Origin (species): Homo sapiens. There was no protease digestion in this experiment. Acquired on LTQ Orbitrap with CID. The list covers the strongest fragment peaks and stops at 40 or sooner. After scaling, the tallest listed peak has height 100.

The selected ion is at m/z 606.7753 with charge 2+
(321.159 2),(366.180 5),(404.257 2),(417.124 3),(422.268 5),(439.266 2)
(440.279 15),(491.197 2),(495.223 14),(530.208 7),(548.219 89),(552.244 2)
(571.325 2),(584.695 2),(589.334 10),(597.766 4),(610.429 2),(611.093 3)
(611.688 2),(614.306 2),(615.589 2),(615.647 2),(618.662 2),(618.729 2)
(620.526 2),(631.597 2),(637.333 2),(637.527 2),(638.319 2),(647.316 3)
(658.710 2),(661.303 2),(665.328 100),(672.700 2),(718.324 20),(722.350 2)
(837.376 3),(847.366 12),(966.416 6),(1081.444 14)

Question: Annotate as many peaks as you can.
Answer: 491.197 y(4); 548.219 y(5); 661.303 y(6); 718.324 y(7); 847.366 y(8); 366.180 b(3); 495.223 b(4); 552.244 b(5); 665.328 b(6); 722.350 b(7); 837.376 b(8); 966.416 b(9); 1081.444 b(10); 530.208 y(5)-H2O; 647.316 b(6)-H2O; 637.333 a(6); 597.766 p-H2O++; 417.124 internal GDED

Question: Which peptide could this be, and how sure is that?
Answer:
* FAFEGIGDEDL: very high, 99%

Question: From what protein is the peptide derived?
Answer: Sorting nexin-17 (SNX17, Q15036), residues 460 to 470.

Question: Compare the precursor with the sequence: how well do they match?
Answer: The error is +1.2 ppm relative to the theoretical m/z of 606.7746.

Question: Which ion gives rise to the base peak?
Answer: m/z 665.328 is b(6): the first 6 residues (FAFEGI), charge 1+.

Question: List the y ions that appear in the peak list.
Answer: y4, y5, y6, y7 and y8.